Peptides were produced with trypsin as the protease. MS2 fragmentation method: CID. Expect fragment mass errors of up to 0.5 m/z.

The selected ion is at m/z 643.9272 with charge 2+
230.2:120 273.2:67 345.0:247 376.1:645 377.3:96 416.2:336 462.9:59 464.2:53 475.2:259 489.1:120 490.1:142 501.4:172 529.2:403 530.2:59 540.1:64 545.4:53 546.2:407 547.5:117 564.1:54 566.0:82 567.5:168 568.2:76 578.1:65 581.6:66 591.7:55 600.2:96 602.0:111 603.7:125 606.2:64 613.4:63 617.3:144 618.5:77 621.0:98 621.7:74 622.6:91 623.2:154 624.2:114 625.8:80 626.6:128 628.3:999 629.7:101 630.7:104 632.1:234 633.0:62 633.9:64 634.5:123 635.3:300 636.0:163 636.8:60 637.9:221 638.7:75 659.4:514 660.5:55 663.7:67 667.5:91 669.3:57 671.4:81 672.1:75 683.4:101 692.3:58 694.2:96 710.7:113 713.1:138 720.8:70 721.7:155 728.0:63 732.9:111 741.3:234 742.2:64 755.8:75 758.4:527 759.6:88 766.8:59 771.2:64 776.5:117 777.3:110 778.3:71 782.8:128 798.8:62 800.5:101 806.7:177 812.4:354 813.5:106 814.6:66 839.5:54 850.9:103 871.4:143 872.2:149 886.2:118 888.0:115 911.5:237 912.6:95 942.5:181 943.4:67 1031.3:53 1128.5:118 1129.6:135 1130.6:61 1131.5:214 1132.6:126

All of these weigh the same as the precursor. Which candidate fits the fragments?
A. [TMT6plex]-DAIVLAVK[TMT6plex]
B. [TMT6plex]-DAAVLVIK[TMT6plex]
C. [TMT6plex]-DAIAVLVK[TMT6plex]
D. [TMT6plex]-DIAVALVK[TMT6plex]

The answer is [TMT6plex]-DAIVLAVK[TMT6plex], option A.

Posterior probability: 99%
Explained peaks: y_1 (376.1); y_2 (475.2); y_3 (546.2); y_4 (659.4); y_5 (758.4); y_6 (871.4); y_7 (942.5); b_1 (345.0); b_2 (416.2); b_3 (529.2); b_4 (628.3); b_5 (741.3); b_6 (812.4); b_7 (911.5); b_3 isotope (530.2); y_4 isotope (660.5); b_5 isotope (742.2); b_6 isotope (813.5); b_7 isotope (912.6); y_7 isotope (943.4)